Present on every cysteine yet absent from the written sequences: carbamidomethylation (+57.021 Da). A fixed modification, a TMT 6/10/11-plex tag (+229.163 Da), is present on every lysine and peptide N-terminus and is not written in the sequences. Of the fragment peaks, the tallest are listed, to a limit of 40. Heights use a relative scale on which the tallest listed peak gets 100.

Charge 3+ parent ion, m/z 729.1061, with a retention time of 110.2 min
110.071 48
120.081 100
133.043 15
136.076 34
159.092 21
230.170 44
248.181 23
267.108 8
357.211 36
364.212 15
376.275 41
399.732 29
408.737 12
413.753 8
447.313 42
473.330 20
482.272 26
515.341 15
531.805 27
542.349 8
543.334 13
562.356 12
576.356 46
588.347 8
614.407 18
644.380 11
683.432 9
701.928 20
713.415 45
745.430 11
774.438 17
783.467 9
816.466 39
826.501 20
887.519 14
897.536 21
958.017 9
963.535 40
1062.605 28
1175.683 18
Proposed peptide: DVSLTAFVLIALHEAK
Assignment confidence: 99%
PTMs: only the fixed ones
Mass error: +1.9 ppm
Explained intensity: 63%
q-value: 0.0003
Labelled peaks:
m/z 376.275: y1 +K
m/z 447.313: y2 +A
m/z 576.356: y3 +E
m/z 713.415: y4 +H
m/z 357.211: y4^2
m/z 826.501: y5 +L
m/z 413.753: y5^2
m/z 897.536: y6 +A
m/z 562.356: y8^2 +LI
m/z 644.380: b4
m/z 745.430: b5 +T
m/z 816.466: b6 +A
m/z 963.535: b7 +F
m/z 1062.605: b8 +V
m/z 1175.683: b9 +L
m/z 267.108: int(HE)
m/z 110.071: immonium H
m/z 120.081: immonium F
m/z 230.170: whole tag

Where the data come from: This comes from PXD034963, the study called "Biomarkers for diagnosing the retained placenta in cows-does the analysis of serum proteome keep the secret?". Sample source (organism): Bos taurus. Experimental condition: material: serum; time: 12-24 h after calving; mixed groups: retained placenta and physiologic puerperium samples plus pooled internal standard. The proteins underwent trypsin digestion. Data were collected on Q Exactive.